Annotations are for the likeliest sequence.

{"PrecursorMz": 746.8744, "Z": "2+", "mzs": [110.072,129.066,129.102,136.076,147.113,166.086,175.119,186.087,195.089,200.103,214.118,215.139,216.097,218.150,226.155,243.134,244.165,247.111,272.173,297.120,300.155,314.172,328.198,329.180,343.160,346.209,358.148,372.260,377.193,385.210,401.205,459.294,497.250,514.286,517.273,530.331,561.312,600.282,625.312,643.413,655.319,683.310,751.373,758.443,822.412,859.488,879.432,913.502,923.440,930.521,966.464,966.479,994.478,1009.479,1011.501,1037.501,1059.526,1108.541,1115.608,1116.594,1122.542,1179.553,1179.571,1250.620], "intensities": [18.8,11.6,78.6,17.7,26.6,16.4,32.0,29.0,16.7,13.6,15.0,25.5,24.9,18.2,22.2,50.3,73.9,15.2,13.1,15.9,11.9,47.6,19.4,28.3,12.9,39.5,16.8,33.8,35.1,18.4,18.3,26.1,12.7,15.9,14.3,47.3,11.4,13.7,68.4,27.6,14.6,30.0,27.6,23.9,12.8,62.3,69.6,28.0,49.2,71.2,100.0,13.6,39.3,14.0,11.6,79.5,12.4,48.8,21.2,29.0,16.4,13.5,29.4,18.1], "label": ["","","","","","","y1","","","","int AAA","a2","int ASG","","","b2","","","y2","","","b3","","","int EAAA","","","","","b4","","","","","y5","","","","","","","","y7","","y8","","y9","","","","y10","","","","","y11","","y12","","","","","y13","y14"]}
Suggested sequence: LEAAAASGASFSSAPR
P(correct): 99%
Alternatives: none
Cleavages seen: 11 of 15
From protein: Adenylyl cyclase-associated protein (LOC100833638, I1GNV7)
Location: 16-31

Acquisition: The sample under study is from Brachypodium distachyon. Experimental condition: material: leaf; health: healthy; extract: co-immunoprecipitation eluate, in-gel trypsin digest. The proteins underwent trypsin digestion. Source instrument: Q Exactive HF. These are deconvoluted peaks, so an ion of higher charge, the precursor included, can appear at its 1+ m/z.